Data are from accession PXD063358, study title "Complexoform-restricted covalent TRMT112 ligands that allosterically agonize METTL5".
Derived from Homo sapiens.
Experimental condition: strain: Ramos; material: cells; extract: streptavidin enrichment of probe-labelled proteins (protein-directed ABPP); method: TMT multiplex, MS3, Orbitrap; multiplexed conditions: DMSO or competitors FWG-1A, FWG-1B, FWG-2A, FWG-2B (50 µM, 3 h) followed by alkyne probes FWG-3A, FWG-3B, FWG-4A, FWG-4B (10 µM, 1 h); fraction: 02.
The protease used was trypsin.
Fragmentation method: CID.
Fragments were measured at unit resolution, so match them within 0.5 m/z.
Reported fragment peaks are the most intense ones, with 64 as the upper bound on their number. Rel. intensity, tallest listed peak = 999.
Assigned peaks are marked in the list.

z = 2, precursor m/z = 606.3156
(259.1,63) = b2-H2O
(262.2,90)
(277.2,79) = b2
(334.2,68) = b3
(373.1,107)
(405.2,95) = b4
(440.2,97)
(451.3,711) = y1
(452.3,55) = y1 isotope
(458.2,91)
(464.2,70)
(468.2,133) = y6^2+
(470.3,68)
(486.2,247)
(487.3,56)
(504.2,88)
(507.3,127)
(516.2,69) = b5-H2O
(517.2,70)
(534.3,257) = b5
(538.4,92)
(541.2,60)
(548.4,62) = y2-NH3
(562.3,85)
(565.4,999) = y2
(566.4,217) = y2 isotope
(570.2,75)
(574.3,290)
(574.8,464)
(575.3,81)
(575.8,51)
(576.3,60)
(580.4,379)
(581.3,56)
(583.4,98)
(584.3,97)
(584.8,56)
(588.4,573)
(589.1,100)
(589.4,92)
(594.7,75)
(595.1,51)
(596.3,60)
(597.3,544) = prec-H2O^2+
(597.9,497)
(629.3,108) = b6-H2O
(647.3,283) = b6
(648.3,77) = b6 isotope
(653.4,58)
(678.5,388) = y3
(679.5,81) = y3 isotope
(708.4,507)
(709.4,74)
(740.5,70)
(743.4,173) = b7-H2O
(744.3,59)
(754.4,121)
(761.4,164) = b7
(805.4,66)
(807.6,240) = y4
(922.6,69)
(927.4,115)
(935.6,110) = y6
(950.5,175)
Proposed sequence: M[Oxidation]EGAEINK[TMTpro]
Reliability: 99%
PTMs: oxidation on M1 and a TMTpro tag on K8; Elemental formula: C44[13C]7H87N11[15N]2O18S; Mass error: -1.8 ppm; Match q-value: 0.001; Protein: Kinesin-like protein KIF2C (KIF2C, Q99661); Residues: 511-518; Observed mass: 1210.617 Da; Order taken from the database: M1-E2